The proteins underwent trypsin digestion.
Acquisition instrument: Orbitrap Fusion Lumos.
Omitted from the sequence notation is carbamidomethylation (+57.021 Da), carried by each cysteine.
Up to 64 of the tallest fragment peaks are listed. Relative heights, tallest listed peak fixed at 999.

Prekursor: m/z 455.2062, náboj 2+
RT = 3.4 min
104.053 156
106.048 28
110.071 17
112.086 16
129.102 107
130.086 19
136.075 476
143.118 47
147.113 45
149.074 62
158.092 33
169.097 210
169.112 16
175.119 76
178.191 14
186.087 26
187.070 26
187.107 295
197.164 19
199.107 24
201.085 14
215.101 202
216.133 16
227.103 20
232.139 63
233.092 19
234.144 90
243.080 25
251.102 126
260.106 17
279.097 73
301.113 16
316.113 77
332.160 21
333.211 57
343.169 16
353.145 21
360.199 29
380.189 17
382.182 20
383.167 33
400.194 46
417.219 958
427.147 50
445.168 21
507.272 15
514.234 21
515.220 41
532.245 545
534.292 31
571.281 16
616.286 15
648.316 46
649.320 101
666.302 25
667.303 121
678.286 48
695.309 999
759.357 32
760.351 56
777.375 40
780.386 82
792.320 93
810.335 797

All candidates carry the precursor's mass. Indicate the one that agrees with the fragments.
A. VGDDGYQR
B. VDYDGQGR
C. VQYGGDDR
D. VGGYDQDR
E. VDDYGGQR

Candidate B. Matched b and y fragment ions: 2 for A, 8 for B, 2 for C, 2 for D and 6 for E.

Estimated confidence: 0.99
Annotated peaks: immonium R-NH3 (112.086), immonium Y (136.075), y1-NH3 (158.092), y1 (175.119), GQ internal (186.087), a2 (187.107), b2 (215.101), y2 (232.139), DY-CO internal (251.102), DY internal (279.097), DGQ internal (301.113), y3-NH3 (343.169), y3 (360.199), y4-NH3 (400.194), y4 (417.219), y5-H2O (514.234), y5-NH3 (515.220), y5 (532.245), y6 (695.309), y7-H2O (792.320), y7 (810.335)